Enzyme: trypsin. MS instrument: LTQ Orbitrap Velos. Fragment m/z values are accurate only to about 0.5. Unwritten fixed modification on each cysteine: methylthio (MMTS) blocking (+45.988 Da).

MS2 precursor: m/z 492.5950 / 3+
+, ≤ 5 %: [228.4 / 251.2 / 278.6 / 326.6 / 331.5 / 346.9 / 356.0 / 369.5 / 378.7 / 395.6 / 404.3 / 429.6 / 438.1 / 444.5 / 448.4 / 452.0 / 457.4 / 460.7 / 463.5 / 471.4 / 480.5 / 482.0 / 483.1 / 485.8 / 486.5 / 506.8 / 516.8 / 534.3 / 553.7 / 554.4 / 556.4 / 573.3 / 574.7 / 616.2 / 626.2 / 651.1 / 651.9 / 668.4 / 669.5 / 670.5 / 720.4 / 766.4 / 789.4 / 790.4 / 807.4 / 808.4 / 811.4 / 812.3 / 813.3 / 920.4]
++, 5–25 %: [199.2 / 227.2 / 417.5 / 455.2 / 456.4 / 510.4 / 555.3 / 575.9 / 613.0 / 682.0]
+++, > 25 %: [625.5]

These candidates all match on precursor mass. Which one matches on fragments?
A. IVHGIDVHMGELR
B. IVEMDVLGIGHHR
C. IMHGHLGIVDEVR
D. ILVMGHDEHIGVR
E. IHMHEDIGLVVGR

Which one? D, ILVMGHDEHIGVR. Matches among the b and y ions: 3 for A, 5 for B, 4 for C, 16 for D and 6 for E.

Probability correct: 90%
Assignments: a2 = 199.2, b2 = 227.2, y6^2 = 356.0, y11^3 = 417.5, y8^2 = 482.0, y9^2 = 510.4, b9^2 = 516.8, y10^2 = 575.9, y11^2 = 625.5, y12^2 = 682.0, b7 = 766.4, y7-H2O = 807.4, y7-H2O M+1 = 808.4